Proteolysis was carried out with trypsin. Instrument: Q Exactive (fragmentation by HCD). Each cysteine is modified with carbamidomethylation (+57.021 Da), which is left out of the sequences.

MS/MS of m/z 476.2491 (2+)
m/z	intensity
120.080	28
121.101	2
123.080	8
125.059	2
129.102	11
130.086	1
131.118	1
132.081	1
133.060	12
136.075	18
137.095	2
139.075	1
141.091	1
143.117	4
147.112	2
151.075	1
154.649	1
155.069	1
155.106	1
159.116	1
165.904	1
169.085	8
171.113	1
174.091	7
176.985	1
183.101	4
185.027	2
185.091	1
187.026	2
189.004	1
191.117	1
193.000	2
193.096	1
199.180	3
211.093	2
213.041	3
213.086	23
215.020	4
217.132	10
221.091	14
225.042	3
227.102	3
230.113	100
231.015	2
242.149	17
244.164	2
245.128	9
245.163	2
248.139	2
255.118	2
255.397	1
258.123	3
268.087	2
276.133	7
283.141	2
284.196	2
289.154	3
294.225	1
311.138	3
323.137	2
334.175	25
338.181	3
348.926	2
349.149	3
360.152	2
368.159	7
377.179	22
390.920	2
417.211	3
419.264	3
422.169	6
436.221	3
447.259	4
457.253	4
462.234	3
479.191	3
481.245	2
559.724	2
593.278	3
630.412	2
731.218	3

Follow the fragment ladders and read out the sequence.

Charge 2+ and m/z 476.2491 put the neutral mass of the precursor at 950.484 Da.

The y-ion series, read from the C-terminus, with a start of 19.018 (water plus a proton):
y1 133.060: +114.042 = N
y2 230.113: +97.053 = P
y3 377.179: +147.066 = F
End of the y ladder to MH+: 574.31 = an unresolved gap

b ions read from the N-terminal end; the starting point is a proton (1.007):
b2 221.091: +220.084 = a gap, perhaps G + Y
b3 334.175: +113.084 = L/I
b4 447.259: +113.084 = L/I

The complement of y 377.179 lies 128.06 from b 447.259: Q

The steps fix <gap 220.084>LLQFPN, where a mass stands for residues that they leave open. Each L may be isoleucine.

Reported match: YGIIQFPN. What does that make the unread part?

YG weighs 220.085, for the gap of 220.084.
Its calculated mass is 950.486 Da, and the precursor gives 950.484.

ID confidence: near certain
Fragment matches: [(120.080, "F immonium"), (133.060, "y1"), (136.075, "Y immonium"), (143.117, "internal GI-CO"), (171.113, "internal GI"), (193.096, "a2"), (213.086, "y2-NH3"), (217.132, "internal FP-CO"), (221.091, "b2"), (230.113, "y2"), (242.149, "internal IQ"), (245.128, "internal FP"), (248.139, "internal QF-CO"), (276.133, "internal QF"), (284.196, "internal GII"), (334.175, "b3"), (360.152, "y3-NH3"), (377.179, "y3"), (419.264, "a4"), (447.259, "b4")]